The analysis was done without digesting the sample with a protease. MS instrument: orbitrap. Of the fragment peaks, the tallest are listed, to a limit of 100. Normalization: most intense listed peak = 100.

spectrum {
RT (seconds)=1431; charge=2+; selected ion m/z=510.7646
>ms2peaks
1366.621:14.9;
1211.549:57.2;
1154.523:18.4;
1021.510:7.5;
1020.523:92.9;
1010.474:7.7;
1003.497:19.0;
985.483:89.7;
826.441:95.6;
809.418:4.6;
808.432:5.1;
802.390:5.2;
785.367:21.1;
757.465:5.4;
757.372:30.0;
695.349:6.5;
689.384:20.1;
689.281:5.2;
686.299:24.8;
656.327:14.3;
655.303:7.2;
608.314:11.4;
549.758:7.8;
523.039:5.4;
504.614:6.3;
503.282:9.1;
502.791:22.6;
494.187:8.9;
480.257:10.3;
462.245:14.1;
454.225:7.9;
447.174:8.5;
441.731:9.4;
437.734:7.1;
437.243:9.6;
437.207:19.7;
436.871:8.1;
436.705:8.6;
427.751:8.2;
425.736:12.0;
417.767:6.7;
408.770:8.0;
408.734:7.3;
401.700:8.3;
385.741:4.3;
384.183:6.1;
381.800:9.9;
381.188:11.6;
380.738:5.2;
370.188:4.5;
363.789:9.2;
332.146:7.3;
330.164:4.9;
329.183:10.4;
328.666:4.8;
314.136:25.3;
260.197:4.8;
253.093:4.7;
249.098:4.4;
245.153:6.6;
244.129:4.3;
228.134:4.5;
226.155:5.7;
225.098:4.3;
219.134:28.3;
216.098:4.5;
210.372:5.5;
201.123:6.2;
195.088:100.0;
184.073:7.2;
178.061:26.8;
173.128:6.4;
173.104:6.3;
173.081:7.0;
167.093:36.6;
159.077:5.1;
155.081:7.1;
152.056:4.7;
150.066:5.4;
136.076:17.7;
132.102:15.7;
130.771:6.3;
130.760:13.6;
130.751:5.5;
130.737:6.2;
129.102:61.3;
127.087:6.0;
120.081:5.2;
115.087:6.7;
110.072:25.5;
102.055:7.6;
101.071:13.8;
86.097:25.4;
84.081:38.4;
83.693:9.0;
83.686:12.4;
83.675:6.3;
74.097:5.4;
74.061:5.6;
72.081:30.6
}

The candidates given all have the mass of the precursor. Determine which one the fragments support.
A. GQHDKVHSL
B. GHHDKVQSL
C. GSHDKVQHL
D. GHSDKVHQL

B, that is, GHHDKVQSL. Counting the matched b and y ions gives 5 for A, 9 for B, 1 for C and 4 for D.

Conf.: 0.99
Assignments:
immonium V: 72.081
immonium K-NH3: 84.081
immonium L/I: 86.097
immonium Q: 101.071
immonium H: 110.072
y1: 132.102
a2: 167.093
b2: 195.088
y2-H2O: 201.123
y2: 219.134
b3-H2O: 314.136
b6-H2O++: 328.666
y3-H2O: 329.183
y3-NH3: 330.164
b3: 332.146
internal-HDK: 381.188
b7++: 401.700
b8-NH3++: 436.705
b4: 447.174
internal-HDKV: 480.257
b6-H2O: 656.327
y6: 689.384
b7-NH3: 785.367
b7: 802.390
y7-H2O: 808.432
y7-NH3: 809.418
y7: 826.441
precursor: 1020.523